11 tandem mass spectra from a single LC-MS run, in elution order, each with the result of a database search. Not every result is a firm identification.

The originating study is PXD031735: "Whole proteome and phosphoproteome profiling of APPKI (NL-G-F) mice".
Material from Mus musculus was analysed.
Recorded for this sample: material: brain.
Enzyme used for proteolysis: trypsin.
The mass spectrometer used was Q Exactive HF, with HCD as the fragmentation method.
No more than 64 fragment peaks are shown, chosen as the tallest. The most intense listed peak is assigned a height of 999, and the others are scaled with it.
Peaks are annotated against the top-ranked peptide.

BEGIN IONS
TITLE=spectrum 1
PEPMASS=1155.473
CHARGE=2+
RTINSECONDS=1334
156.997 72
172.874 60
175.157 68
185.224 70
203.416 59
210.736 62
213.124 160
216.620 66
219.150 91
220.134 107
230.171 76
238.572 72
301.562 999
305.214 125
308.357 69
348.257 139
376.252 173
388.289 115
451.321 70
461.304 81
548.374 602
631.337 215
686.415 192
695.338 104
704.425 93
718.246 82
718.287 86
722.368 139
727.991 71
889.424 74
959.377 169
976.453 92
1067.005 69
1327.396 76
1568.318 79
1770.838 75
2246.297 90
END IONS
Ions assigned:
451.321 y_1 +K[+304.2071]
548.374 y_2 +P
376.252 b_1 +[+304.2071]-A
695.338 b_4 +M[+15.9949]GD
704.425 y_4-H3PO4
631.337 b_4-CH4SO
889.424 b_6-CH4SO
976.453 b_7-CH4SO
348.257 a_1
305.214 tag ion
What it could be:
#1 [+304.2071]-AM[+15.9949]GDEESGES[+79.9663]DSS[+79.9663]PK[+304.2071] | 40%
#2 [+304.2071]-AM[+15.9949]GDEES[+79.9663]GESDSS[+79.9663]PK[+304.2071] | 35%
#3 [+304.2071]-AM[+15.9949]GDEES[+79.9663]GESDS[+79.9663]SPK[+304.2071] | 5%
#4 [+304.2071]-AM[+15.9949]GDEESGES[+79.9663]DS[+79.9663]SPK[+304.2071] | 5%
From protein: Disks large-associated protein 2 (Dlgap2, Q8BJ42); Protein positions: 444-458

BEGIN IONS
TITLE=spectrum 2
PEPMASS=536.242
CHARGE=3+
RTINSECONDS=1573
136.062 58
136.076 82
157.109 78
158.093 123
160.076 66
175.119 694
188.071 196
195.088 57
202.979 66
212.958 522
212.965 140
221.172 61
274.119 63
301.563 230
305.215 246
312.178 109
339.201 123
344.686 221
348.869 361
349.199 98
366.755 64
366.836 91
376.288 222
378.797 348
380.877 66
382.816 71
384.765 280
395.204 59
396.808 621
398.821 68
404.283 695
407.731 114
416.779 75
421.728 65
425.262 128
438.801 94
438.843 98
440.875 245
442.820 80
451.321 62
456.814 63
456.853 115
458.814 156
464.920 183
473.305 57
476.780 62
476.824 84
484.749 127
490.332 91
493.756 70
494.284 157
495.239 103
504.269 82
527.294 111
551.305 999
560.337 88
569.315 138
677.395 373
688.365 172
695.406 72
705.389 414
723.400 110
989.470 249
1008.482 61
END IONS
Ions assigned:
175.119 y_1 +R
312.178 y_2 +H
425.262 y_3 +L
404.283 b_1 +[+304.2071]-V
157.109 y_1-H2O
158.093 y_1-NH3
494.284 y_4-H3PO4
551.305 y_5-H3PO4
688.365 y_6-H3PO4
344.686 y_6-H3PO4++
473.305 b_2-H3PO4
560.337 b_3-H3PO4
723.400 b_4-H3PO4
376.288 a_1
136.076 immonium Y
305.215 tag ion
What it could be:
#1 [+304.2071]-VS[+79.9663]SYHGS[+79.9663]LHR | 50%
#2 [+304.2071]-VSS[+79.9663]YHGS[+79.9663]LHR | 50%
From protein: Frizzled-3 (Fzd3, Q61086); Protein positions: 582-591

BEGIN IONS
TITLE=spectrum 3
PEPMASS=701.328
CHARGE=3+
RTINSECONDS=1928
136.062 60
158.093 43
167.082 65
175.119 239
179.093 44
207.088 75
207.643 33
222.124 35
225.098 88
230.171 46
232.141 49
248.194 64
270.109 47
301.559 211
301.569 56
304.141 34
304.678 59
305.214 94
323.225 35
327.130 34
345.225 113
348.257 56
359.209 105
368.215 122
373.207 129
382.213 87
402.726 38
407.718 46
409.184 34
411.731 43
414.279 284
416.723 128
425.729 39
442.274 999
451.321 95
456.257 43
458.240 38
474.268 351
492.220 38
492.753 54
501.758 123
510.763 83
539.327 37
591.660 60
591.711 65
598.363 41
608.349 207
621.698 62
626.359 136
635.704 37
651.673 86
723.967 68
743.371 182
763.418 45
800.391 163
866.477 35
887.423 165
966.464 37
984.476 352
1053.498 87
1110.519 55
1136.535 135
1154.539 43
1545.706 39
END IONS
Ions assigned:
175.119 y_1 +R
345.225 y_3 +VA
474.268 y_4 +E
743.371 y_7 +PGD
800.391 y_8 +G
887.423 y_9 +S
984.476 y_10 +P
442.274 b_1 +[+304.2071]-H
539.327 b_2 +P
626.359 b_3 +S
763.418 b_4 +H
382.213 b_4++
425.729 b_5++ +S
158.093 y_1-NH3
456.257 y_4-H2O
966.464 y_10-H2O
1053.498 y_11-H3PO4
1154.539 y_12-H3PO4
608.349 b_3-H2O
304.678 b_3-H2O++
373.207 b_4-H2O++
416.723 b_5-H2O++
510.763 b_7-H3PO4++
414.279 a_1
598.363 a_3
207.088 SH-H2O internal
225.098 SH internal
270.109 PGD internal
327.130 GPGD internal
409.184 PSHS internal
305.214 tag ion
What it could be:
#1 [+304.2071]-HPSHSTS[+79.9663]PSGPGDEVAR | 95%
From protein: Arfaptin-2 (Arfip2, Q8K221); Protein positions: 70-86

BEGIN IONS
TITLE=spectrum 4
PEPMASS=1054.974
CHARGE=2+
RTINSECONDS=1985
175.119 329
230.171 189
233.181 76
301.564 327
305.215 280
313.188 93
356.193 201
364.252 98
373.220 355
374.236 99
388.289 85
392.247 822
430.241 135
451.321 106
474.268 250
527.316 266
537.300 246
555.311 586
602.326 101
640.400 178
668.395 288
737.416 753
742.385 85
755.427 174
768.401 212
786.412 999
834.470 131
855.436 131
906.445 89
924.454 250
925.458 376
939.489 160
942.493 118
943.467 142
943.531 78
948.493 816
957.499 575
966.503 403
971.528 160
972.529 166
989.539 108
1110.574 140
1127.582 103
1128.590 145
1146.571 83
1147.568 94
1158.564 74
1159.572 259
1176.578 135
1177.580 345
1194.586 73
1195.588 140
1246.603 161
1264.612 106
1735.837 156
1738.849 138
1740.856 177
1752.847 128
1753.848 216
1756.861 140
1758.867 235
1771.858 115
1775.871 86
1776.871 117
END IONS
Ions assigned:
175.119 y_1 +R
373.220 y_3 +PT
474.268 y_4 +T
602.326 y_5 +Q
786.412 y_7 +PS
392.247 b_1 +[+304.2071]-S
555.311 b_2 +Y
668.395 b_3 +I
755.427 b_4 +S
989.539 b_6 +PH
356.193 y_3-NH3
768.401 y_7-H2O
855.436 y_8-H3PO4
537.300 b_2-H2O
737.416 b_4-H2O
834.470 b_5-H2O
971.528 b_6-H2O
364.252 a_1
527.316 a_2
640.400 a_3
305.215 tag ion
972.529 b_6-H2O isotope
What it could be:
#1 [+304.2071]-SYISPHS[+79.9663]S[+79.9663]PSQTPTR | 75%
#2 [+304.2071]-SYIS[+79.9663]PHSS[+79.9663]PSQTPTR | 20%
From protein: Autophagy related 2B (Atg2b, A0A1Y7VNP1); Protein positions: 415-429

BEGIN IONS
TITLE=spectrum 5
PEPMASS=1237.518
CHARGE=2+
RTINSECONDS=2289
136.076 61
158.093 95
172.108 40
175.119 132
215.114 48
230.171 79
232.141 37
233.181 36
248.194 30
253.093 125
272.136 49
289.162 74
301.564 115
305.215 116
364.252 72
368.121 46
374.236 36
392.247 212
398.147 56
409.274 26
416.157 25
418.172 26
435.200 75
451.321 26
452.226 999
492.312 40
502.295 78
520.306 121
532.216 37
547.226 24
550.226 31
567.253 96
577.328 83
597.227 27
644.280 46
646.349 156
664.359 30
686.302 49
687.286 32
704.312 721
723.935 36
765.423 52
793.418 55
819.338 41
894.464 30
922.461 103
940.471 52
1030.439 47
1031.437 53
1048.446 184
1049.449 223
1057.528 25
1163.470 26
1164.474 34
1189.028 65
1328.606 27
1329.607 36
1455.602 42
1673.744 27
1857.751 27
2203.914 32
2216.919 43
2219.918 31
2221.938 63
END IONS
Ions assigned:
175.119 y_1 +R
232.141 y_2 +G
289.162 y_3 +G
452.226 y_4 +Y
567.253 y_5 +D
704.312 y_6 +H
819.338 y_7 +D
1048.446 y_9 +TQ
1163.470 y_10 +D
392.247 b_1 +[+304.2071]-S
520.306 b_2 +Q
577.328 b_3 +G
158.093 y_1-NH3
215.114 y_2-NH3
272.136 y_3-NH3
435.200 y_4-NH3
550.226 y_5-NH3
686.302 y_6-H2O
687.286 y_6-NH3
1030.439 y_9-H2O
502.295 b_2-H2O
646.349 b_4-H3PO4
793.418 b_5-H3PO4
922.461 b_6-H3PO4
1328.606 b_9-H3PO4
364.252 a_1
492.312 a_2
253.093 DH internal
368.121 DHD internal
416.157 HDY internal
136.076 immonium Y
305.215 tag ion
1031.437 y_9-H2O isotope
1049.449 y_9 isotope
1164.474 y_10 isotope
1329.607 b_9-H3PO4 isotope
What it could be:
#1 [+304.2071]-SQGS[+79.9663]FEYQDTQDHDYGGR | 70%
#2 [+304.2071]-SQGSFEY[+79.9663]QDTQDHDYGGR | 20%
From protein: Protein bassoon (Bsn, O88737); Protein positions: 1233-1250

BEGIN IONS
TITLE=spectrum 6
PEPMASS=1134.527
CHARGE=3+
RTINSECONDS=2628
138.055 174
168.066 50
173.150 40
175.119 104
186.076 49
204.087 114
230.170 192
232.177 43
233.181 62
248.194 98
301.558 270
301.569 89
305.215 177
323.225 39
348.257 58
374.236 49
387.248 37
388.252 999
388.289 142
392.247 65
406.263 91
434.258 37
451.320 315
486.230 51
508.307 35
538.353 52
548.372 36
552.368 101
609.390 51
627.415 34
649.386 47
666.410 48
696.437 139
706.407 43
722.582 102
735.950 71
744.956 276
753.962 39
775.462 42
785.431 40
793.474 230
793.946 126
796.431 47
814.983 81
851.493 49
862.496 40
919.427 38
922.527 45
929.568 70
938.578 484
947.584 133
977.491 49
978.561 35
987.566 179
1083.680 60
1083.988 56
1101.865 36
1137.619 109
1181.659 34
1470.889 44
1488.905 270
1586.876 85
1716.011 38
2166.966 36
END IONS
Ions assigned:
451.320 y_1 +K[+304.2071]
552.368 y_2 +T
666.410 y_3 +N
851.493 y_5 +GQ
922.527 y_6 +A
1137.619 y_8 +SQ
977.491 y_15++
392.247 b_1 +[+304.2071]-S
649.386 b_4 +GSL
706.407 b_5 +G
2166.966 b_19-H3PO4
1083.988 b_19-H3PO4++
508.307 a_3
1101.865 precursor-H3PO4+++
305.215 tag ion
What it could be:
#1 [+304.2071]-SGSLGS[+79.9663]SNGDSDTEREVSDSQAGQNTK[+304.2071] | 45%
#2 [+304.2071]-SGSLGSS[+79.9663]NGDSDTEREVSDSQAGQNTK[+304.2071] | 30%
#3 [+304.2071]-SGSLGSSNGDS[+79.9663]DTEREVSDSQAGQNTK[+304.2071] | 10%
From protein: HIRA-interacting protein 3 (Hirip3, Q8BLH7); Protein positions: 379-405

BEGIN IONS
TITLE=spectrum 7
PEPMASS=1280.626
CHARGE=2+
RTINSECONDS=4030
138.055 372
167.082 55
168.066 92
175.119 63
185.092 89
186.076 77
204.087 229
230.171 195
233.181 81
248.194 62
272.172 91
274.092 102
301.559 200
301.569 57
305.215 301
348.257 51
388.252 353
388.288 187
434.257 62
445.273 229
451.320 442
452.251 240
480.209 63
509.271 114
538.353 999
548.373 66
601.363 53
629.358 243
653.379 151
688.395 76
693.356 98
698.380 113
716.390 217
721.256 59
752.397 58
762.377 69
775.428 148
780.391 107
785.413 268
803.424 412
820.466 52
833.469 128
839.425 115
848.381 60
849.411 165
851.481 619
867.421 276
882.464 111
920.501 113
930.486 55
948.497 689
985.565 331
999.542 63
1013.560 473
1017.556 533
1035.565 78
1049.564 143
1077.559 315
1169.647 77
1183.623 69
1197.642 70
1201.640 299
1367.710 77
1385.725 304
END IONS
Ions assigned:
451.320 y_1 +K[+304.2071]
538.353 y_2 +S
653.379 y_3 +D
851.481 y_5 +PT
452.251 b_1 +[+304.2071]-M[+15.9949]
509.271 b_2 +G
693.356 b_4 +PS
780.391 b_5 +S
867.421 b_6 +S
1077.559 b_8 +PI
833.469 y_5-H2O
920.501 y_6-H3PO4
1017.556 y_7-H3PO4
1201.640 y_9-H3PO4
1385.725 y_11-H3PO4
445.273 b_2-CH4SO
629.358 b_4-CH4SO
716.390 b_5-CH4SO
762.377 b_5-H2O
803.424 b_6-CH4SO
849.411 b_6-H2O
1013.560 b_8-CH4SO
1197.642 b_10-CH4SO
752.397 a_5
839.425 a_6
1049.564 a_8
167.082 PS-H2O internal
185.092 PS internal
305.215 tag ion
What it could be:
#1 [+304.2071]-M[+15.9949]GPSSSPIPSPSPS[+79.9663]PTDSK[+304.2071] | 85%
#2 [+304.2071]-M[+15.9949]GPSSSPIPSPS[+79.9663]PSPTDSK[+304.2071] | 10%
From protein: Protein kinase C gamma type (Prkcg, P63318); Protein positions: 317-335

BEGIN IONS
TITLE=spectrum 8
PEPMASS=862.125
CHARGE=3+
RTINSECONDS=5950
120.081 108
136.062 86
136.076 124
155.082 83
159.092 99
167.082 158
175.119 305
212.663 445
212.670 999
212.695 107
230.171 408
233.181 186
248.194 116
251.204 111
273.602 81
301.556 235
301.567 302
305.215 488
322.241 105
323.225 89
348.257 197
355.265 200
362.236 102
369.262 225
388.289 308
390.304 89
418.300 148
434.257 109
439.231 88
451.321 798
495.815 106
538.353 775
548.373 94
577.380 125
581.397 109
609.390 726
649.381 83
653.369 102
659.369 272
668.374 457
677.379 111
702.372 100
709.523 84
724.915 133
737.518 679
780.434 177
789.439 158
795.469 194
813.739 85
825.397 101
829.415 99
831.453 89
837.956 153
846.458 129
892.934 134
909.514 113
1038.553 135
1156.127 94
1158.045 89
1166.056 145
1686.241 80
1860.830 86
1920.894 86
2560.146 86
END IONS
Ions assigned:
451.321 y_1 +K[+304.2071]
538.353 y_2 +S
609.390 y_3 +A
795.469 y_4 +W
909.514 y_5 +N
1038.553 y_6 +E
737.518 b_1 +[+304.2071]-K[+304.2071]
369.262 b_1++
495.815 b_4-H3PO4++
668.374 b_7-H3PO4++
724.915 b_8-H3PO4++
789.439 b_9-H3PO4++
829.415 b_9-H2O++
846.458 b_10-H3PO4++
709.523 a_1
159.092 immonium W
305.215 tag ion
What it could be:
#1 [+304.2071]-K[+304.2071]PSS[+79.9663]ETDIENWASK[+304.2071] | 60%
#2 [+304.2071]-K[+304.2071]PS[+79.9663]SETDIENWASK[+304.2071] | 35%
From protein: Rho GTPase-activating protein 39 (Arhgap39, P59281); Protein positions: 680-693

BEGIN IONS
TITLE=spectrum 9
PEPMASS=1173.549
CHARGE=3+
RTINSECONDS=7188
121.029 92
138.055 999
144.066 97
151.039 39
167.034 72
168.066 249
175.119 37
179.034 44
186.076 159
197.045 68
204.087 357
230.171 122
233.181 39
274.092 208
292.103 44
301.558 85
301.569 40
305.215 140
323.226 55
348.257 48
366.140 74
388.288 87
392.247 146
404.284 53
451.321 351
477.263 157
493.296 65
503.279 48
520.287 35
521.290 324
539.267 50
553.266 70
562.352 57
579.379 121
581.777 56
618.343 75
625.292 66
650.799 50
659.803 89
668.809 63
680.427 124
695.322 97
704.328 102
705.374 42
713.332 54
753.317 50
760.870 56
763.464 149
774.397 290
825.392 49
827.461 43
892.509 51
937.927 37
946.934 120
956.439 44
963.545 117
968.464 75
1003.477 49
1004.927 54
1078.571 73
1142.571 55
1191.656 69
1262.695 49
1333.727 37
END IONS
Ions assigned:
451.321 y_1 +K[+304.2071]
579.379 y_2 +Q
680.427 y_3 +T
827.461 y_4 +M[+15.9949]
1142.571 y_7 +DAE
392.247 b_1 +[+304.2071]-S
521.290 b_2 +E
618.343 b_3 +P
705.374 b_4 +S
1004.927 b_16++
562.352 y_2-NH3
763.464 y_4-CH4SO
892.509 y_5-CH4SO
963.545 y_6-CH4SO
1078.571 y_7-CH4SO
1191.656 y_8-CH4SO
1262.695 y_9-CH4SO
1333.727 y_10-CH4SO
503.279 b_2-H2O
774.397 b_5-H3PO4
713.332 b_12-H3PO4++
753.317 b_12-H2O++
493.296 a_2
305.215 tag ion
What it could be:
#1 [+304.2071]-SEPSS[+79.9663]PDHGSSAIEQDLAALDAEM[+15.9949]TQK[+304.2071] | 80%

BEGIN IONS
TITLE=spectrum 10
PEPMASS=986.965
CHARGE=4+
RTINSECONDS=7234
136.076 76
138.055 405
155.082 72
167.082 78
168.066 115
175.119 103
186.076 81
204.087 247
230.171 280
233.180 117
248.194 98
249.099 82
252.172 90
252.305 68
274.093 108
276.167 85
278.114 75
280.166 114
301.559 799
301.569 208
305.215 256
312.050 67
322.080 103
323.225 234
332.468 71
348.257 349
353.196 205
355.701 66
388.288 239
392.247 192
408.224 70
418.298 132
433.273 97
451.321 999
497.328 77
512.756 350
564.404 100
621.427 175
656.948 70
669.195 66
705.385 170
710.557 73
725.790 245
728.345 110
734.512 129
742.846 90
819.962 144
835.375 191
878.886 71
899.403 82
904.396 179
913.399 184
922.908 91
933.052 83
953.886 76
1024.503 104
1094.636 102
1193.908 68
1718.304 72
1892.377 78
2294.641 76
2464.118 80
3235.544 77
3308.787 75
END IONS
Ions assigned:
451.321 y_1 +K[+304.2071]
564.404 y_2 +I
621.427 y_3 +G
734.512 y_4 +L
1094.636 y_8
705.385 b_3 +[+304.2071]-RED
353.196 b_3++
1024.503 b_6 +GFD
512.756 b_6++
819.962 y_13-H3PO4++
835.375 b_12-H3PO4++
878.886 b_13-H3PO4++
322.080 PGS[+79.9663] internal
305.215 tag ion
What it could be:
#1 [+304.2071]-REDGFDFS[+79.9663]NEADSSIPGS[+79.9663]PIQHGSTDLGIK[+304.2071] | 75%
#2 [+304.2071]-REDGFDFSNEADS[+79.9663]SIPGS[+79.9663]PIQHGSTDLGIK[+304.2071] | 5%

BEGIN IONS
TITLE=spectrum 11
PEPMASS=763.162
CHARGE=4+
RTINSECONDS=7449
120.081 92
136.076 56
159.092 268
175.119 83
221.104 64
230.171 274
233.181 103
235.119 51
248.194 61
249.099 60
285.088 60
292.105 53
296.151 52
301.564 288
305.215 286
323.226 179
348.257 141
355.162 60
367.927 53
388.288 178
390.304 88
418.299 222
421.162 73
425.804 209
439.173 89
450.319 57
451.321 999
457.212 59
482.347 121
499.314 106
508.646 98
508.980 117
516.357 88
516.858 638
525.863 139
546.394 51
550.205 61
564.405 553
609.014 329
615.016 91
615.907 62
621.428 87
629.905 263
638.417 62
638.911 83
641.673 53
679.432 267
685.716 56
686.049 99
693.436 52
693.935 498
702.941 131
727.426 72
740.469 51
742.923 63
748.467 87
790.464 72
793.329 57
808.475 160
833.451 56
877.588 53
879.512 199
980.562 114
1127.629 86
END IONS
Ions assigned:
451.321 y_1 +K[+304.2071]
564.405 y_2 +L
679.432 y_3 +D
808.475 y_4 +E
879.512 y_5 +A
980.562 y_6 +T
1127.629 y_7 +F
418.299 b_1 +[+304.2071]-L
425.804 b_2++ +K[+304.2071]
482.347 b_3++ +I
742.923 b_7++
641.673 b_10+++ +HWD
546.394 y_2-H2O
790.464 y_4-H2O
516.858 b_4-H3PO4++
629.905 b_6-H3PO4++
693.935 b_7-H3PO4++
390.304 a_1
355.162 PEQ internal
439.173 HWD internal
793.329 PEQHWD internal
120.081 immonium F
159.092 immonium W
305.215 tag ion
What it could be:
#1 [+304.2071]-LK[+304.2071]IS[+79.9663]PEQHWDFTAEDLK[+304.2071] | 99%
From protein: Dual specificity mitogen-activated protein kinase kinase 4 (Map2k4, P47809); Protein positions: 85-101